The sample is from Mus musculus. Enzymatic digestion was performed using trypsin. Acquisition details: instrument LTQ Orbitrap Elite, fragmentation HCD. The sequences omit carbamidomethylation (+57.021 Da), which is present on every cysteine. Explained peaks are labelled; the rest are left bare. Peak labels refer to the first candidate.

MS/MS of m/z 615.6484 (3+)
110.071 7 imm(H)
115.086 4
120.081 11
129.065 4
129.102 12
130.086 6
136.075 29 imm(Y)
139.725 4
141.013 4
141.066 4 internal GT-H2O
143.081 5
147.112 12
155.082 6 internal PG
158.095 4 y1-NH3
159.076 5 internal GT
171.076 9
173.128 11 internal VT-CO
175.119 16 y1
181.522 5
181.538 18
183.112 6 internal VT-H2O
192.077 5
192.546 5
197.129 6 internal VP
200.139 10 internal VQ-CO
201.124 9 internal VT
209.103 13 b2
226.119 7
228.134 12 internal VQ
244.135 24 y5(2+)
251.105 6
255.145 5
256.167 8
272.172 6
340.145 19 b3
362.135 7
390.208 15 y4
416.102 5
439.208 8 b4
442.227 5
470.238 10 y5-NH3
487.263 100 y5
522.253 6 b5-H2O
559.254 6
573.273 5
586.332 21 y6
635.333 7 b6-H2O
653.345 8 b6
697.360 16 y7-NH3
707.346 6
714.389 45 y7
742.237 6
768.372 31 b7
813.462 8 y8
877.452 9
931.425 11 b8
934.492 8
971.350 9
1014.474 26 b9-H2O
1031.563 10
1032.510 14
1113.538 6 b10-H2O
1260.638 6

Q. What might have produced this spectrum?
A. AHMVTLDYTVQVPGTGR
ID confidence: 0.99

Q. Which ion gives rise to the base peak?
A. That's y5 at m/z 487.263, in other words the last 5 residues (PGTGR), charge 1+.